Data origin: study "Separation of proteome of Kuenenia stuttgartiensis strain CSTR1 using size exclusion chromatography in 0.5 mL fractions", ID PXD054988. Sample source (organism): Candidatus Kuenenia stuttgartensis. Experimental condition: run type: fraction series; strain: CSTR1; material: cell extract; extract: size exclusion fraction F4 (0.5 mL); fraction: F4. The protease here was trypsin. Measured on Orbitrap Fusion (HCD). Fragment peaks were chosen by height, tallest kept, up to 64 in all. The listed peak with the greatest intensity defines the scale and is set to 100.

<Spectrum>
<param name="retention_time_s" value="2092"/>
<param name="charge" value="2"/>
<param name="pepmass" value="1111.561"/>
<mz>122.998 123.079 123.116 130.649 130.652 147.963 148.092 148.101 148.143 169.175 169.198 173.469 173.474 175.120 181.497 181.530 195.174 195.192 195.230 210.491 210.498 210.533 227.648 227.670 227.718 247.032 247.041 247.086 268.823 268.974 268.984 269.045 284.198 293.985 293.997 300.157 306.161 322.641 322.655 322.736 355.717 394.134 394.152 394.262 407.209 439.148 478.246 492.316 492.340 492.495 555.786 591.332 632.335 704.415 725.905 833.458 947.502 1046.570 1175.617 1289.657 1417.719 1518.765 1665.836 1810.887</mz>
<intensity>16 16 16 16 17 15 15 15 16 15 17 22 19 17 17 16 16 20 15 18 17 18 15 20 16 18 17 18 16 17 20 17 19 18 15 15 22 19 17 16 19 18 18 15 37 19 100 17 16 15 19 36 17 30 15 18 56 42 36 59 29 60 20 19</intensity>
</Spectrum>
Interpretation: GIIEGSFTQNEVNELIATMR (0.99)
Modifications: none
Elemental formula: C95H156N26O33S
Monoisotopic mass: 2221.1049 Da
Matched intensity: 42%
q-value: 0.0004
Precursor neutral mass: 2221.107 Da
Order not fixed by the main ion series: G1-I3, E4-S6
Fragment assignments:
175.12 → y1
306.16 → y2
407.21 → y3
478.25 → y4
591.33 → y5
704.42 → y6
833.46 → y7
947.50 → y8
1046.57 → y9
1175.62 → y10
1289.66 → y11
1417.72 → y12
1518.77 → y13
1665.84 → y14
284.20 → b3
300.16 → int. IEG